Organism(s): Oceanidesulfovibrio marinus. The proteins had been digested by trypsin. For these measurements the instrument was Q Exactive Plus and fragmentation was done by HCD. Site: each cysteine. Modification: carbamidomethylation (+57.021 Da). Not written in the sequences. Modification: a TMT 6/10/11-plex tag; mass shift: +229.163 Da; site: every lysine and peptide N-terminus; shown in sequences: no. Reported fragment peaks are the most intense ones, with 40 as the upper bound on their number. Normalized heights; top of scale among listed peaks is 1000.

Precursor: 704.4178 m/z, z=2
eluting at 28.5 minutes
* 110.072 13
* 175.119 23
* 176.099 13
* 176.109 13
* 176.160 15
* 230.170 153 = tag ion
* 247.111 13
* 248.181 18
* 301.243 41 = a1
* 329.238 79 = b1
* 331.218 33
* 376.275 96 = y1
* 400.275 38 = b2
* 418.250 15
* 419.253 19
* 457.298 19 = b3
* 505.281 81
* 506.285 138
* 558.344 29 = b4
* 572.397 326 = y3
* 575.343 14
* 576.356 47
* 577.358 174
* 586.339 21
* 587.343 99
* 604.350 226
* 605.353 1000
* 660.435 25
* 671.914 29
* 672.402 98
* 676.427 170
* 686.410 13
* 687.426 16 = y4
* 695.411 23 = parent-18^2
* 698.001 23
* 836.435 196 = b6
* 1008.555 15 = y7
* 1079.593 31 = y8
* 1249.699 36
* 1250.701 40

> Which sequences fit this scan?
VAGTYDPVK (prob. 0.99)

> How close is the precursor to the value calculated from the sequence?
By calculation the m/z is 704.4160, which means an error of +2.5 ppm.

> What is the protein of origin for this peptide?
PNPLA domain-containing protein (E8L03_05415, A0ABX6NDT2), residues 312 to 320 (other genes whose proteins hold it: 1).

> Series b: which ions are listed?
b1, b2, b3, b4 and b6.

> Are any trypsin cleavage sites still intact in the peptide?
No missed sites.